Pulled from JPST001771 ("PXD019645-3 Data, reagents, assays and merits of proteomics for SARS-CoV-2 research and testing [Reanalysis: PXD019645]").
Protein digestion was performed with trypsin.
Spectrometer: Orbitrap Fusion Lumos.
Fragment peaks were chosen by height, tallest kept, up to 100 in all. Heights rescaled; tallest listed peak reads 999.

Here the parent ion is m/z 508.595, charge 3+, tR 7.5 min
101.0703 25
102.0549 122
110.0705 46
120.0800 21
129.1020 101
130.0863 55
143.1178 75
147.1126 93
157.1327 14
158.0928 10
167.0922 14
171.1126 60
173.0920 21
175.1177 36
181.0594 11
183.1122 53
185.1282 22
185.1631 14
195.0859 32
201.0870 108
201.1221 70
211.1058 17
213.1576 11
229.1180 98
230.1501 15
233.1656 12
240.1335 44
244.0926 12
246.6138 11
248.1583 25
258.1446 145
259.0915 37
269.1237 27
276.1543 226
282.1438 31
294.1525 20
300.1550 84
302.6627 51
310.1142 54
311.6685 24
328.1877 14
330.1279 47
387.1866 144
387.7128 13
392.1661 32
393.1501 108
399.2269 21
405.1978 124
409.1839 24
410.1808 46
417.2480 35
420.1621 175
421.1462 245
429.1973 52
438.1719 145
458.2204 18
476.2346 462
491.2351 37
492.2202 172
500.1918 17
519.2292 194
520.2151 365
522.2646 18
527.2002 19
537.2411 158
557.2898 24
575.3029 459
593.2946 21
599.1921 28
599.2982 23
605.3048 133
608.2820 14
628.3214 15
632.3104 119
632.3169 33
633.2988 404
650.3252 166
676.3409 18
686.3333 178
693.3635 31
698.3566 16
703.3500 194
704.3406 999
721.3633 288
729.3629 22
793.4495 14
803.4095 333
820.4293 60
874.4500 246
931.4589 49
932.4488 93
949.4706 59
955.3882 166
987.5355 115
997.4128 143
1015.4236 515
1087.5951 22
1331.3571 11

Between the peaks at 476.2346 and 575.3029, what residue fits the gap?
For a gap of 99.0683, the match is valine (V), with residue mass 99.0684.

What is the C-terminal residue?
Lysine [K].

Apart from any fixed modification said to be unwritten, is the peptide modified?
No reportable modification.

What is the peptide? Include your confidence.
{"QDGHVLAVEVAEEK": 0.99}

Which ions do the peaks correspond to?
704.3406 → y6
476.2346 → y4
575.3029 → y5
633.2988 → b6-NH3
520.2151 → b5-NH3
803.4095 → y7
721.3633 → b7
874.4500 → y8
421.1462 → b4-NH3
276.1543 → y2
519.2292 → b5-H2O
703.3500 → b7-H2O
686.3333 → y6-H2O
420.1621 → b4-H2O
650.3252 → b6
537.2411 → b5
438.1719 → b4
258.1446 → y2-H2O
387.1866 → y3-H2O
405.1978 → y3
102.0549 → E immonium
987.5355 → y9
201.0870 → int AE
129.1020 → y1-H2O
229.1180 → int VE
147.1126 → y1
932.4488 → b9-NH3
300.1550 → int AVE
143.1178 → int AV-CO
201.1221 → int VE-CO
171.1126 → int AV
820.4293 → b8
949.4706 → b9
130.0863 → y1-NH3
310.1142 → int DGH
429.1973 → int EVAE
931.4589 → b9-H2O
330.1279 → int AEE
410.1808 → a4
110.0705 → H immonium
259.0915 → int EE
632.3169 → b6-H2O
195.0859 → int GH
693.3635 → a7
282.1438 → int AVE-H2O
269.1237 → b5(2+)
101.0703 → a1
409.1839 → int DGHV
557.2898 → y5-H2O
185.1282 → int LA
173.0920 → int AE-CO
458.2204 → y4-H2O
211.1058 → int VE-H2O
698.3566 → y13(2+)
185.1631 → int VL-CO
167.0922 → int GH-CO
157.1327 → int LA-CO
328.1877 → int VEV
244.0926 → b2
213.1576 → int VL

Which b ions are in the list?
b2, b4, b5, b6, b7, b8 and b9.